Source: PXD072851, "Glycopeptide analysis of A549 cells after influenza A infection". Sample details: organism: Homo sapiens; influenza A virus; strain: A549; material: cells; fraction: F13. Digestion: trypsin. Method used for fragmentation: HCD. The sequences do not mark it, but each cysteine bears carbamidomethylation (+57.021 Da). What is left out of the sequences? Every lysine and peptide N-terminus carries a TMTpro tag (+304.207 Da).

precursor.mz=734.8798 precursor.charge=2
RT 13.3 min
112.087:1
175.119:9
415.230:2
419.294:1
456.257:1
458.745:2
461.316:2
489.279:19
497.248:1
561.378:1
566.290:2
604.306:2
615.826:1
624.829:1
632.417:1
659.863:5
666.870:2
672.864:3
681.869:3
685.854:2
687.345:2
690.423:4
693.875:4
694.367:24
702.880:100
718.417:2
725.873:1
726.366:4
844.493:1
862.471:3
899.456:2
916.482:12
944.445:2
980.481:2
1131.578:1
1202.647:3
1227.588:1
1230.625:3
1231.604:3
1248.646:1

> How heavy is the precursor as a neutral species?
Using (m/z − 1.00728) × 2, the mass is 1467.745 Da.

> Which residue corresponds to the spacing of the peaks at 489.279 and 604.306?
The spacing of 115.027 matches aspartate (D), whose residue mass is 115.027.

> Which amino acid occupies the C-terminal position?
It is arginine (R).

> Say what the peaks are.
{"prec-CH4SO(2+)": 702.880, "y4": 489.279, "b5-CH4SO": 916.482, "y1": 175.119, "prec-NH3(2+)": 726.366, "a3": 690.423, "b1": 461.316, "b5": 980.481, "y8-CH4SO": 944.445, "b3": 718.417, "y5": 604.306, "y6-CH4SO": 687.345, "prec-H2O(2+)": 725.873, "b7-CH4SO": 1131.578, "immonium R-NH3": 112.087, "a2": 561.378}

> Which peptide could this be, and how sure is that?
RQEM(+15.99)DSQVR
Conf.: confident, 99%
Other possibilities: none

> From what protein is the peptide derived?
Huntingtin-interacting protein 1 (HIP1, O00291, Homo sapiens), residues 978 to 986.